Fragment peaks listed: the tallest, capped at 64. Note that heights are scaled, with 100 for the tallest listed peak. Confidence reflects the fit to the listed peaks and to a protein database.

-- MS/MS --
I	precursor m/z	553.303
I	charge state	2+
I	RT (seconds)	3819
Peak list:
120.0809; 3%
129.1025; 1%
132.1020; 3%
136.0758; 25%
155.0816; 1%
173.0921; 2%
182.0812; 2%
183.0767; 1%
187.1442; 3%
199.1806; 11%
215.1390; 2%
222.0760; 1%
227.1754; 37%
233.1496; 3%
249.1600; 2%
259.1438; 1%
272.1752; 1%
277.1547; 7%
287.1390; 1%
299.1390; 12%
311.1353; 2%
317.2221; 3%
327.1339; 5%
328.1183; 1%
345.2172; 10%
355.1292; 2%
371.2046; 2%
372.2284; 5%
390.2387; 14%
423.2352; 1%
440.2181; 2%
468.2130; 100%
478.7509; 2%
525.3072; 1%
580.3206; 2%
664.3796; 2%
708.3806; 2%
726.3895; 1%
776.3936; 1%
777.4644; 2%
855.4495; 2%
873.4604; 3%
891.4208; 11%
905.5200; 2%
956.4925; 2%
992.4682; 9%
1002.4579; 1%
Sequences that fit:
- EAQLRQFTL, highly likely
PTMs: none
Elemental formula: C49H80N14O15
Calculated monoisotopic mass: 1104.5928 Da
Explained intensity: 12%
Species: Homo sapiens
Precursor neutral mass: 1104.591 Da
Order not shown by the fragments: E1-A2, R5-Q6
Fragment annotation:
- 120.0809: F immonium
- 132.1020: y1
- 233.1496: y2
- 873.4604: b7
- 905.5200: y7
- 777.4644: y6
- 708.3806: b6-H2O
- 311.1353: b3-H2O
- 855.4495: b7-H2O
- 664.3796: y5
- 215.1390: y2-H2O
- 173.0921: a2
- 478.7509: b8-H2O^2
- 956.4925: b8-H2O
- 580.3206: b5-H2O
- 726.3895: b6
- 183.0767: b2-H2O

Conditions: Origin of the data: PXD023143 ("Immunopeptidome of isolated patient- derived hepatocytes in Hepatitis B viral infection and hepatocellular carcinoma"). Taxonomy: Homo sapiens. Experimental condition: extract: HLA-I bound peptides (immunoprecipitation). Sample preparation did not include digestion with a protease. Spectra were recorded on Orbitrap Fusion Lumos using HCD fragmentation.